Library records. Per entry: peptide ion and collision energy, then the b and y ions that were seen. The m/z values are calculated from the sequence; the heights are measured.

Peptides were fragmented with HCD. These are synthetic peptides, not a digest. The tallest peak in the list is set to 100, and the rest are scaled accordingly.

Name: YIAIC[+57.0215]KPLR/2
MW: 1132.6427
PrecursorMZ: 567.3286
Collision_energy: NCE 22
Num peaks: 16
175.1190 4 y1
277.1547 37 b2
337.1943 3 y5++
348.1918 32 b3
385.2558 13 y3
393.7364 10 y6++
429.2549 100 y7++
461.2758 9 b4
485.7970 15 y8++
513.3508 11 y4
621.3065 4 b5
673.3814 44 y5
749.4014 4 b6
786.4655 25 y6
857.5026 82 y7
959.5383 3 b8

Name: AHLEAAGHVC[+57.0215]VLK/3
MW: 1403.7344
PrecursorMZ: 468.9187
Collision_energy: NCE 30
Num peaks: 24
147.1128 71 y1
209.1033 100 b2
260.1969 14 y2
322.1874 25 b3
378.2153 16 y6++
394.1959 18 b8++
406.7260 7 y7++
442.2446 15 y8++
443.7301 4 b9++
451.2299 19 b4
477.7631 27 y9++
519.2960 19 y4
522.2671 7 b5
523.7454 49 b10++
542.2844 25 y10++
573.2797 15 b11++
598.8264 48 y11++
618.3643 31 y5
650.3256 14 b7
667.3559 5 y12++
755.4233 12 y6
812.4447 18 y7
883.4818 5 y8
954.5189 20 y9

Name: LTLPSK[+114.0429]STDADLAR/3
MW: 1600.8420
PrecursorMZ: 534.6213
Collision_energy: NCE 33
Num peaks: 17
175.1190 6 y1
215.1390 21 b2
246.1561 5 y2
273.1557 1 y5++
359.2401 20 y3
474.2671 13 y4
545.3042 19 y5
545.7780 8 y9++
589.2940 9 y10++
637.8204 100 y11++
660.3311 19 y6
694.3624 16 y12++
761.3788 17 y7
848.4108 38 y8
1090.5487 8 y9
1177.5808 12 y10
1274.6335 4 y11

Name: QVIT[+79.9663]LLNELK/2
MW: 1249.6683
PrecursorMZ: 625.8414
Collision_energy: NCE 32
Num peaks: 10
147.1128 35 y1
228.1343 52 b2
260.1969 47 y2
341.2183 16 b3
389.2395 9 y3
503.2824 51 y4
616.3665 100 y5
729.4505 46 y6
910.4645 11 y7
1023.5486 14 y8

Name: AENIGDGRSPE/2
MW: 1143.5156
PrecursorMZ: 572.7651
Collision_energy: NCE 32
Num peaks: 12
201.0870 20 b2
245.1132 8 y2
315.1299 32 b3
332.1452 3 y3
428.2140 2 b4
545.2678 31 y5
660.2947 14 y6
717.3162 100 y7
813.3849 2 b8
830.4003 18 y8
900.4170 3 b9
944.4432 20 y9

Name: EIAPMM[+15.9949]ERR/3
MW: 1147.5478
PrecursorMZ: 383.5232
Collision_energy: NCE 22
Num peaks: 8
175.1190 2 y1
243.1339 3 b2
304.1527 1 y4++
331.2201 3 y2
369.6729 9 y5++
418.1993 100 y6++
453.7178 71 y7++
510.2599 3 y8++

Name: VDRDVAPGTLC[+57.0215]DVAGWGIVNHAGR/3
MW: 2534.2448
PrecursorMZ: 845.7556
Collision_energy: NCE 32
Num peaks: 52
175.1190 8 y1
215.1026 3 b2
220.6219 3 y4++
232.1404 10 y2
277.6433 4 y5++
303.1775 14 y3
327.1775 6 y6++
371.2037 3 b3
377.1981 1 b7++
383.7196 3 y7++
405.7089 1 b8++
412.2303 12 y8++
440.2365 12 y4
456.2327 9 b9++
486.2307 7 b4
505.2700 12 y9++
512.7747 6 b10++
533.7807 15 y10++
554.2794 26 y5
569.2993 11 y11++
585.2991 15 b5
592.7900 3 b11++
618.8334 4 y12++
650.3035 12 b12++
653.3478 38 y6
656.3362 100 b6
676.3469 2 y13++
699.8377 6 b13++
735.3563 4 b14++
753.3890 3 b7
756.3622 3 y14++
763.8670 4 b15++
766.4318 12 y7
810.4105 8 b8
823.4533 76 y8
856.9067 2 b16++
885.4174 6 b17++
911.4581 25 b9
940.4652 5 y18++
1009.5327 21 y9
1024.5422 21 b10
1066.5541 66 y10
1137.5912 52 y11
1184.5729 4 b11
1236.6597 7 y12
1299.5997 30 b12
1351.6865 8 y13
1398.6682 5 b13
1469.7053 5 b14
1511.7172 7 y14
1526.7268 12 b15
1769.8275 1 b17

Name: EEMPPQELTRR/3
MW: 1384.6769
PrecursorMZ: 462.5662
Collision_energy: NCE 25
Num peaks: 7
175.1190 2 y1
259.0925 5 b2
401.7301 2 y6++
450.2565 32 y7++
498.7829 100 y8++
564.3032 27 y9++
628.8244 2 y10++

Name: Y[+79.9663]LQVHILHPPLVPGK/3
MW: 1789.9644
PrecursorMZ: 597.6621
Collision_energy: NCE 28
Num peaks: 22
147.1128 27 y1
204.1343 5 y2
301.1870 69 y3
305.6998 17 y6++
354.2262 100 y7++
357.1210 9 b2
422.7556 9 y8++
542.7706 35 b8++
591.2970 6 b9++
604.3691 19 y11++
610.3923 18 y6
653.9033 6 y12++
696.3654 25 b11++
707.4450 53 y7
717.9326 5 y13++
721.3069 8 b5
745.8996 50 b12++
822.9367 5 b14++
834.3910 18 b6
947.4750 41 b7
1070.6721 4 y10
1084.5339 49 b8

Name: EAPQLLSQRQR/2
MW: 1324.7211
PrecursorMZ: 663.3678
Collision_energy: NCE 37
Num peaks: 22
175.1190 24 y1
201.0870 7 b2
298.1397 1 b3
303.1775 11 y2
337.6883 2 y5++
394.2303 3 y6++
426.1983 4 b4
450.7723 5 y7++
459.2786 2 y3
514.8016 4 y8++
539.2824 4 b5
563.3280 100 y9++
587.3372 2 y4
598.8466 49 y10++
652.3665 2 b6
674.3693 11 y5
787.4533 8 y6
900.5374 8 y7
1023.5582 4 b9
1028.5959 3 y8
1125.6487 4 y9
1151.6167 4 b10

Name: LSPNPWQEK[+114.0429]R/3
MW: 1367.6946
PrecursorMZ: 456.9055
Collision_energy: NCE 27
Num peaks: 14
175.1190 11 y1
201.1234 55 b2
417.2568 19 y2
430.7223 4 y5++
479.2487 91 y6++
509.2718 6 b5
536.2701 18 y7++
546.2994 40 y3
584.7965 100 y8++
628.3126 24 y9++
674.3580 65 y4
860.4373 12 y5
957.4901 87 y6
1071.5330 8 y7

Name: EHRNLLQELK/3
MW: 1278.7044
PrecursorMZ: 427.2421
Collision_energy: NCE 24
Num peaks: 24
147.1128 39 y1
259.1526 5 y4++
260.1969 72 y2
267.1088 8 b2
269.1300 4 b4++
315.6947 6 y5++
325.6721 32 b5++
372.2367 3 y6++
382.2141 27 b6++
389.2395 16 y3
446.2434 38 b7++
507.3087 50 y8++
510.7647 58 b8++
517.2980 100 y4
537.2528 4 b4
567.3067 9 b9++
575.8382 19 y9++
630.3821 55 y5
650.3369 16 b5
743.4662 5 y6
763.4210 11 b6
857.5091 4 y7
891.4796 4 b7
1020.5221 3 b8